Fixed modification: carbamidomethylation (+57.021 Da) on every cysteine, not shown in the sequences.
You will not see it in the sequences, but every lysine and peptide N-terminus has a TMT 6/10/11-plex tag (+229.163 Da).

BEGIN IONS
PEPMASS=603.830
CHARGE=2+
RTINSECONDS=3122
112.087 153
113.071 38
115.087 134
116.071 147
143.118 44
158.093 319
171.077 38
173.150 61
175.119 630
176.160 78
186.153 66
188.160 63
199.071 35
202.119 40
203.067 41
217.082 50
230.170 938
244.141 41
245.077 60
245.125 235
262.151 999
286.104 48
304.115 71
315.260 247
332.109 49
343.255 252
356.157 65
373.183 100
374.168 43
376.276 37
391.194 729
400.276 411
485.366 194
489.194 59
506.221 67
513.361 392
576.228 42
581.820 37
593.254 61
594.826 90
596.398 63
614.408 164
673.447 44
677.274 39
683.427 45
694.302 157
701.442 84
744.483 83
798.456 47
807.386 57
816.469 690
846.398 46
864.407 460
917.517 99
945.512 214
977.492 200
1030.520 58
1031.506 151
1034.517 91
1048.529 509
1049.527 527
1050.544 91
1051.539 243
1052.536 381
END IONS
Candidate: LGITSDESR
Match probability: 0.99
Modified residues: only the fixed ones
Elemental formula: C47[13C]4H88N13[15N]O19
Theoretical neutral mass: 1205.6455 Da
Explained intensity: 73%
Bond coverage: 8 of 8
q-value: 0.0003
Fragment annotation: 262.151 -> y(2) | 230.170 -> intact tag | 391.194 -> y(3) | 816.469 -> b(6) | 175.119 -> y(1) | 864.407 -> y(8) | 400.276 -> b(2) | 513.361 -> b(3) | 158.093 -> y(1)-NH3 | 343.255 -> b(1) | 315.260 -> a(1) | 245.125 -> y(2)-NH3 | 945.512 -> b(7) | 485.366 -> a(3) | 614.408 -> b(4) | 694.302 -> y(6) | 112.087 -> imm. R-NH3 | 373.183 -> y(3)-H2O | 917.517 -> a(7) | 594.826 -> precursor-H2O(2+) | 701.442 -> b(5) | 304.115 -> TSD internal | 506.221 -> y(4) | 596.398 -> b(4)-H2O | 593.254 -> y(5) | 245.077 -> DE internal | 489.194 -> y(4)-NH3 | 807.386 -> y(7) | 217.082 -> ES internal | 332.109 -> SDE internal | 286.104 -> TSD-H2O internal | 798.456 -> b(6)-H2O | 846.398 -> y(8)-H2O | 683.427 -> b(5)-H2O | 673.447 -> a(5) | 374.168 -> y(3)-NH3 | 576.228 -> y(5)-NH3 | 244.141 -> y(2)-H2O | 203.067 -> SD internal | 677.274 -> y(6)-NH3 | 199.071 -> ES-H2O internal

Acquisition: Sample from Drosophila melanogaster. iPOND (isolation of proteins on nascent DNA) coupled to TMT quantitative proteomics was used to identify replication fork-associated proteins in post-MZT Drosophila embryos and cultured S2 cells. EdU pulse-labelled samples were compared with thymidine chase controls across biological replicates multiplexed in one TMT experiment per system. Conditions of this sample: extract: iPOND streptavidin pull-down of EdU-labelled nascent chromatin; multiplexed conditions: EdU pulse and thymidine chase replicates. enzyme=trypsin. Fragmentation was done with HCD.